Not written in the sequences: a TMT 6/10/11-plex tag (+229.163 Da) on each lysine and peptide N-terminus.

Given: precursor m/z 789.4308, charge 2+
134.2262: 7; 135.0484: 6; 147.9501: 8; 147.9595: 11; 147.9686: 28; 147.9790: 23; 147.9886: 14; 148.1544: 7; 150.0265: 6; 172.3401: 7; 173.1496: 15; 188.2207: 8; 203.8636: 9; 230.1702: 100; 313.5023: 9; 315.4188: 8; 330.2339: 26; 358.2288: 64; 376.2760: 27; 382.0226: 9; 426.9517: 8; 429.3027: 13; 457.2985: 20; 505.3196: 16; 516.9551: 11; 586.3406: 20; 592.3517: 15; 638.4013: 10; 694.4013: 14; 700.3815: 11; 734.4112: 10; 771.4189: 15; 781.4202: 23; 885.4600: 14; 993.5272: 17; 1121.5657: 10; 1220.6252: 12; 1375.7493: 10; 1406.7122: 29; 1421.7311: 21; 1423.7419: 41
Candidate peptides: {"QVENANTSEK": 0.99}
Modified residues: only the fixed ones
Elemental formula: C60[13C]8H114N16[15N]2O24
Theoretical neutral mass: 1576.8462 Da
Mass error: +0.5 ppm
Share of listed intensity explained: 50%
Bond coverage: 9 of 9
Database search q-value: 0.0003
Taxon: Canis lupus
Neutral mass: 1576.847 Da
Ions assigned: y1 = 376.2760; y2 = 505.3196; y3 = 592.3517; y8 = 1121.5657; y9 = 1220.6252; b1 = 358.2288; b2 = 457.2985; b3 = 586.3406; b4 = 700.3815; b5 = 771.4189; b6 = 885.4600; a1 = 330.2339; a2 = 429.3027; intact tag = 230.1702

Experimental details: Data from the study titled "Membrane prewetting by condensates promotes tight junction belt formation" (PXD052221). Species sampled: Canis lupus familiaris. Sample conditions: strain: MDCK-II. Proteins were cut into peptides with trypsin. Mass spectrometer used: Orbitrap Fusion Lumos.